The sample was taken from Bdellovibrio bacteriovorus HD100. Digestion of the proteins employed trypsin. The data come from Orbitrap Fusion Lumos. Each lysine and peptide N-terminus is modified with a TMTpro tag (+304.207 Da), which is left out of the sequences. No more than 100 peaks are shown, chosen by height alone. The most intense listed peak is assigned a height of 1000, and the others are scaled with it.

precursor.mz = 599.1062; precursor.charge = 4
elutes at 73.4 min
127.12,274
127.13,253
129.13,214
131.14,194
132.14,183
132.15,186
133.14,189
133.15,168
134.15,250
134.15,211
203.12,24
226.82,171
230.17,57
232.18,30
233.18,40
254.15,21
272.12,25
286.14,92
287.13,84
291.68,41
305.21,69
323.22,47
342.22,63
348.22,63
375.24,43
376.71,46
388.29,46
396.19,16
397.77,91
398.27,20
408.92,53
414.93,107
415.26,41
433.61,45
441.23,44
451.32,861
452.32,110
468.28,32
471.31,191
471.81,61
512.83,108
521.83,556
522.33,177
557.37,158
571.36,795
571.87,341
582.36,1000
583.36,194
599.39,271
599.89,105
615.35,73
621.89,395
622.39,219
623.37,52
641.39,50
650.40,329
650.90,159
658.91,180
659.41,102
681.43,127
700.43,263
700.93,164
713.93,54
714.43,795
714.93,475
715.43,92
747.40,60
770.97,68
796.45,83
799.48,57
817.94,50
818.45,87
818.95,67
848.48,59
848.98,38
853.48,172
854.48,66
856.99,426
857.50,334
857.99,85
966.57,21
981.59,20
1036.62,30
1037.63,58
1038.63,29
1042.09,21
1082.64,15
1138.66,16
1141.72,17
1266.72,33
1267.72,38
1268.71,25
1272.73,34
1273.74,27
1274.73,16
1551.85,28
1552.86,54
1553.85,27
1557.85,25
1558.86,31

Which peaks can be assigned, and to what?
451.32 is y1 +K; 582.36 is y2 +M; 291.68 is y2++; 681.43 is y3 +V; 796.45 is y4 +D; 853.48 is y5 +G; 966.57 is y6 +L; 397.77 is b2++ +GK; 471.31 is b3++ +F; 521.83 is b4++ +T; 1141.72 is b5 +V; 571.36 is b5++; 621.89 is b6++ +T; 650.40 is b7++ +G; 714.43 is b8++ +Q; 770.97 is b9++ +L; 799.48 is b10++ +G; 856.99 is b11++ +D; 512.83 is b4-H2O++; 641.39 is b7-H2O++; 848.48 is b11-NH3++; 272.12 is int. GDV; 286.14 is int. LGD; 287.13 is int. TGQ; 305.21 is whole tag; 127.12 is tag reporter; 127.13 is tag reporter; 129.13 is tag reporter; 131.14 is tag reporter; 132.14 is tag reporter; 132.15 is tag reporter; 133.14 is tag reporter; 133.15 is tag reporter; 134.15 is tag reporter; 134.15 is tag reporter; 398.27 is b2++ M+1; 452.32 is y1 M+1; 471.81 is b3++ M+1; 522.33 is b4++ M+1; 571.87 is b5++ M+1; 583.36 is y2 M+1; 622.39 is b6++ M+1; 650.90 is b7++ M+1; 714.93 is b8++ M+1; 715.43 is b8++ M+2; 848.98 is b11-NH3++ M+1; 854.48 is y5 M+1; 857.50 is b11++ M+1; 857.99 is b11++ M+2

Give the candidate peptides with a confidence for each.
GKFTVTGQLGDVMK, 99%